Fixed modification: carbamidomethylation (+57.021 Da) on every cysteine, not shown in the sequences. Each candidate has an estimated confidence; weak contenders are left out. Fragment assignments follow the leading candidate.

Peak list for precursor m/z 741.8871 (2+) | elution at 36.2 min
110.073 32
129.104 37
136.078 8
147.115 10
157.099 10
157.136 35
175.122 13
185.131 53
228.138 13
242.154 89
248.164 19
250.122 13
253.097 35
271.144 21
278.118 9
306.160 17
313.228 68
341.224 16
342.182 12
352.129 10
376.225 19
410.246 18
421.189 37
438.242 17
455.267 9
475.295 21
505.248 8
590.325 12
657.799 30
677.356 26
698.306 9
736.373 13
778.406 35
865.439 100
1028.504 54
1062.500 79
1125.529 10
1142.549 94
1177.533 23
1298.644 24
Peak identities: y1 at 147.115; y2 at 248.164; y3 at 376.225; y4 at 475.295; y5 at 590.325; y6 at 677.356; y7 at 778.406; y8 at 865.439; y9 at 1028.504; y10 at 1142.549; y12 at 1298.644; b2 at 185.131; b3 at 242.154; b4 at 341.224; b5 at 455.267; y1-18 at 129.104; y10-17 at 1125.529; b5-17 at 438.242; a2 at 157.136; a4 at 313.228; internal-GV at 157.099; internal-VQ at 228.138; internal-NY-28 at 250.122; internal-GVN at 271.144; internal-NY at 278.118; internal-AGVN at 342.182; Y immonium at 136.078
Candidate: IAGVNYSTSDVQTK
How sure: almost certain, 99%
Mods: none; Calculated monoisotopic mass: 1481.7362 Da; Precursor error: +15.8 ppm; Share of listed intensity explained: 72%; Cleavages seen: 12 of 13; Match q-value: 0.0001; Organism: Brochothrix thermosphacta; Neutral mass: 1481.760 Da

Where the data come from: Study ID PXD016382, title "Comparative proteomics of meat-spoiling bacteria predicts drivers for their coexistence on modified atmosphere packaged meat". Sample conditions: material: bacterial cells; medium: meat simulation medium; time: exponential growth phase. Proteolysis was carried out with trypsin. Run on Q Exactive HF-X, fragmented with HCD.